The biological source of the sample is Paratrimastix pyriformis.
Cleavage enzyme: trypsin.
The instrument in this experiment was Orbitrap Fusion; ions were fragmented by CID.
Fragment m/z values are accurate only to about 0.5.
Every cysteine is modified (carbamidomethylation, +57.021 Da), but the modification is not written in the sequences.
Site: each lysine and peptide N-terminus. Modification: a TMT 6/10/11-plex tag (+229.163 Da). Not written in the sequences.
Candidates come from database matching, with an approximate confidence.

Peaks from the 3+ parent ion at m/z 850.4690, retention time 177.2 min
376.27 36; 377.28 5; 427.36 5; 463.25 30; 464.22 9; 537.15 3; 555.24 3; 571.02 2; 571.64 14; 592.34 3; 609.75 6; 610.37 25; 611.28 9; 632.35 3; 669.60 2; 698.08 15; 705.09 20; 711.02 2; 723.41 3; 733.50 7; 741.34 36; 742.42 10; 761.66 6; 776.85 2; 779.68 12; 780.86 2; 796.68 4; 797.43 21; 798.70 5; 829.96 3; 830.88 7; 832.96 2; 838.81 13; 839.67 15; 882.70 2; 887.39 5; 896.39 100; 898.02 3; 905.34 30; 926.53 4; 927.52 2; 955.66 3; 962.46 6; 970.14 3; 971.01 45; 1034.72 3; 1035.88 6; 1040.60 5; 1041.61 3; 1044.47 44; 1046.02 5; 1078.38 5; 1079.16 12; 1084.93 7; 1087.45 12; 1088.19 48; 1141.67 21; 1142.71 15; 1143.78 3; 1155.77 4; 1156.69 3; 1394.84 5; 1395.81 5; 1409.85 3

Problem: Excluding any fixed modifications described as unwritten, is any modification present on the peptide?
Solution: The answer is no.

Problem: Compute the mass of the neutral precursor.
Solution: 2548.385 Da; that is (m/z − 1.00728) times 3.

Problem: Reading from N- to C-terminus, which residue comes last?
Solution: Lysine, i.e. K.

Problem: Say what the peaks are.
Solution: 376.27 [y1]; 377.28 [y1 13C]; 463.25 [y2]; 464.22 [y2 13C]; 571.64 [b8^2]; 592.34 [y3-H2O]; 610.37 [y3]; 611.28 [y3 13C]; 632.35 [b4]; 698.08 [b11^2]; 705.09 [y11^2]; 723.41 [y4-H2O]; 733.50 [b12^2]; 741.34 [y4]; 742.42 [y4 13C]; 779.68 [b5]; 780.86 [b5 13C]; 839.67 [b14-H2O^2]; 896.39 [b15-H2O^2]; 905.34 [b15^2]; 926.53 [b6]; 927.52 [b6 13C]; 955.66 [y6]; 971.01 [b16^2]; 1040.60 [b7]; 1041.61 [b7 13C]; 1044.47 [b17^2]; 1087.45 [b18^2]; 1141.67 [b8]; 1142.71 [b8 13C]; 1155.77 [y8]; 1156.69 [y8 13C]; 1394.84 [b11]; 1395.81 [b11 13C]

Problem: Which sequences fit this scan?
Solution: {"AAFLFFNTPGVAETIMFSK": 0.99}